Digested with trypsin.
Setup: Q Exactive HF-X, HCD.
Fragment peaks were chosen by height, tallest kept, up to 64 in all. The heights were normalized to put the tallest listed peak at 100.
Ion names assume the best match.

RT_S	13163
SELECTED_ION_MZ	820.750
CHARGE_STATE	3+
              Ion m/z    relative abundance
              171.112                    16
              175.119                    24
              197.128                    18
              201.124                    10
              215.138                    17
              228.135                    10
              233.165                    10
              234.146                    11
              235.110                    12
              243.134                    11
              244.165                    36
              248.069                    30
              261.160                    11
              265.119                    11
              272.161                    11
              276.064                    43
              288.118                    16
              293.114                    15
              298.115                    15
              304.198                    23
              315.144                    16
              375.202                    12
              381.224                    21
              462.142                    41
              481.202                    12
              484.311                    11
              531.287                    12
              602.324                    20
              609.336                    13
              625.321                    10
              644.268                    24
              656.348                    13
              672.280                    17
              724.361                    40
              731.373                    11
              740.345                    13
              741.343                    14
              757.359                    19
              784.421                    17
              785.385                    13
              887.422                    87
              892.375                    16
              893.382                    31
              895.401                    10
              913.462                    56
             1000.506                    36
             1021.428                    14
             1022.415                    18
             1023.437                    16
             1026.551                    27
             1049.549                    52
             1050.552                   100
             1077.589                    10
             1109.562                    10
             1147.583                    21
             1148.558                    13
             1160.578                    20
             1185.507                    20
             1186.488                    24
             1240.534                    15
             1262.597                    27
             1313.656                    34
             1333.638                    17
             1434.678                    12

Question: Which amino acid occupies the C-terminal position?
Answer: Residue: lysine (K).

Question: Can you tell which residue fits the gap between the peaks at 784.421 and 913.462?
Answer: Spacing 129.041 -> glutamate (E), residue mass 129.043.

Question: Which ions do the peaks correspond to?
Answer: 887.422 y7, 913.462 b9, 724.361 y6, 1000.506 y8, 244.165 y2, 1313.656 b13, 1026.551 b10, 1262.597 y10, 381.224 y3, 1147.583 y9, 1333.638 y11, 784.421 b8, 288.118 int(TAD), 1148.558 b21-H2O++, 609.336 y5, 1434.678 y12, 481.202 int(DEVH), 484.311 b4, 234.146 b4-NH3++

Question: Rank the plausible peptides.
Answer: KIEIGDGAELTADFLYDEVHPK
Confidence in the match: 99%
Likely co-fragmented peptide: IFNIQLEDEGLYEC[Carboxymethyl]EAENIR [z=3] - 175.119 y1, 261.160 b2, 375.202 b3, 531.287 y4, 602.324 y5, 892.375 y7, 1021.428 y8